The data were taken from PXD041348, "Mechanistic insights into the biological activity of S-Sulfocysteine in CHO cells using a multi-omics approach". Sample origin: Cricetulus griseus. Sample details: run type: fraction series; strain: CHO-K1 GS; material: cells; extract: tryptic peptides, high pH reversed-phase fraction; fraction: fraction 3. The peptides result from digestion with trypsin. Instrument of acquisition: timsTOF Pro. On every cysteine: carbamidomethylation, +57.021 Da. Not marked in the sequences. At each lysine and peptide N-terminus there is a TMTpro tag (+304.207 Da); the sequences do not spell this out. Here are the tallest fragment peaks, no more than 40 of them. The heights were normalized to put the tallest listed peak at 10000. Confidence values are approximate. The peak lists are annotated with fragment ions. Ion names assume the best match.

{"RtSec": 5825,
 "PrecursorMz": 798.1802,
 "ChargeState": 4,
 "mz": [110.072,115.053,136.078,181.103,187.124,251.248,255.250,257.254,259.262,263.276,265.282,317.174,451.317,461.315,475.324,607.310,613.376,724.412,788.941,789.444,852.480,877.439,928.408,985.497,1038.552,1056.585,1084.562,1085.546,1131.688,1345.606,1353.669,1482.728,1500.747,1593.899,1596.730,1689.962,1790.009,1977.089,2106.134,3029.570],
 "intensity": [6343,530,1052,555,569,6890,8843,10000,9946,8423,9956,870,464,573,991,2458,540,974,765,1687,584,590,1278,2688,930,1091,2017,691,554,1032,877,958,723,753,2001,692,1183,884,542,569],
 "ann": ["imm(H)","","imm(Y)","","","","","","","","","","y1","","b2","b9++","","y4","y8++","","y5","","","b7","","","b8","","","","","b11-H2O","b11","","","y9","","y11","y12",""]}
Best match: VAHSNDGVEWTIYKEQGTDK (0.90)
Modifications: only the fixed ones; Calculated mass: 3188.6924 Da; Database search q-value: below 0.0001